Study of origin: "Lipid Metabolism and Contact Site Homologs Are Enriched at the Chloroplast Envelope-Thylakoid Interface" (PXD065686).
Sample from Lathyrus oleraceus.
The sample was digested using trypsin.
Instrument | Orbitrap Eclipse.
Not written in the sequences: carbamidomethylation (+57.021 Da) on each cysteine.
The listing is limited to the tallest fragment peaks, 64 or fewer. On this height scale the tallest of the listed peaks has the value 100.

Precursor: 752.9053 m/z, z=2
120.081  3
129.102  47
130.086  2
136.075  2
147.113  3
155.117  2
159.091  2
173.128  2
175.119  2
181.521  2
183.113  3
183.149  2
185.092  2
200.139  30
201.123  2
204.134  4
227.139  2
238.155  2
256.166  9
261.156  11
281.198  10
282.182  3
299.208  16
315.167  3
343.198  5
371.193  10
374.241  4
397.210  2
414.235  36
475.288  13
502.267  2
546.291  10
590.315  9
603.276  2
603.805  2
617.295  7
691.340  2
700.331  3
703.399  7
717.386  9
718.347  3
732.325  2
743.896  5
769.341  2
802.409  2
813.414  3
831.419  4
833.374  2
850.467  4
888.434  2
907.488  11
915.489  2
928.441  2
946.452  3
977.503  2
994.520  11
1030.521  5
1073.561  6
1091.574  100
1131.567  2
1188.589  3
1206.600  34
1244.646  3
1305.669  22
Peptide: AKVDPSGFLDTLGGK
Match confidence: 99%
Also possible: none
Modifications: none
Formula: C67H109N17O22
Theoretical neutral mass: 1503.7933 Da
From protein: Uncharacterized protein (KIW84_070139, A0A9D4ZU21)
Fragment matches:
120.081  3 = imm F
129.102  47 = y1-H2O
130.086  2 = y1-NH3
136.075  2 = ?
147.113  3 = y1
155.117  2 = ?
159.091  2 = ?
173.128  2 = ?
175.119  2 = ?
181.521  2 = ?
183.113  3 = b2-NH3
183.149  2 = ?
185.092  2 = internal-PS
200.139  30 = b2
201.123  2 = ?
204.134  4 = y2
227.139  2 = ?
238.155  2 = ?
256.166  9 = ?
261.156  11 = y3
281.198  10 = b3-H2O
282.182  3 = b3-NH3
299.208  16 = b3
315.167  3 = ?
343.198  5 = y7-H2O^2
371.193  10 = ?
374.241  4 = y4
397.210  2 = b4-NH3
414.235  36 = b4
475.288  13 = y5
502.267  2 = internal-PSGFL
546.291  10 = y11^2
590.315  9 = y6
603.276  2 = ?
603.805  2 = y12^2
617.295  7 = internal-PSGFLD
691.340  2 = ?
700.331  3 = ?
703.399  7 = y7
717.386  9 = y14^2
718.347  3 = ?
732.325  2 = ?
743.896  5 = precursor-H2O^2
769.341  2 = ?
802.409  2 = b8
813.414  3 = ?
831.419  4 = ?
833.374  2 = ?
850.467  4 = y8
888.434  2 = ?
907.488  11 = y9
915.489  2 = b9
928.441  2 = ?
946.452  3 = ?
977.503  2 = y10-NH3
994.520  11 = y10
1030.521  5 = b10
1073.561  6 = y11-H2O
1091.574  100 = y11
1131.567  2 = b11
1188.589  3 = y12-H2O
1206.600  34 = y12
1244.646  3 = b12
1305.669  22 = y13